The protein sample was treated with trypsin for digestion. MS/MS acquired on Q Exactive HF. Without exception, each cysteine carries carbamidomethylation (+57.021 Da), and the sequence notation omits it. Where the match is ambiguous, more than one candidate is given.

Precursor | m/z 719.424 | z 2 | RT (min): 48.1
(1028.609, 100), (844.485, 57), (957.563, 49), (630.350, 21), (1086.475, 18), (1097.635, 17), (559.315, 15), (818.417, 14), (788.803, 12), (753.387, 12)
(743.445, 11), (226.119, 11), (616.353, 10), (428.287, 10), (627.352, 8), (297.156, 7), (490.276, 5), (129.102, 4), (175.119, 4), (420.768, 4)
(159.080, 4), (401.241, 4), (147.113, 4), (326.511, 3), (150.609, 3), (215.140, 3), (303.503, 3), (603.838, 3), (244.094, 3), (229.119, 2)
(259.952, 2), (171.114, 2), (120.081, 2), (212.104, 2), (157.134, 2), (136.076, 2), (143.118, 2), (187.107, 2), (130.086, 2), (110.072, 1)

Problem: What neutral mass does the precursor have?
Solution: Subtract 1.00728 from the m/z and multiply the result by 2: 1436.833 Da.

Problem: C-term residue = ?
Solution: Residue: arginine (R).

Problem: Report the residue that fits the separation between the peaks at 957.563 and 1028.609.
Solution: Gap: 71.046 | Match: alanine (A) | Residue mass: 71.037

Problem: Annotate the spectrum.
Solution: 175.119 y1 +R, 559.315 y5, 630.350 y6 +A, 743.445 y7 +L, 844.485 y8 +T, 957.563 y9 +L, 1028.609 y10 +A, 627.352 y12²⁺ +PQ, 157.134 a2, 226.119 PQ internal, 297.156 PQA internal

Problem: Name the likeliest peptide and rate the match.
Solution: AIPQALTLAPVTSR - almost certain

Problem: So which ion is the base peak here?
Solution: That's y10 at m/z 1028.609, in other words the last 10 residues (ALTLAPVTSR), charge 1+.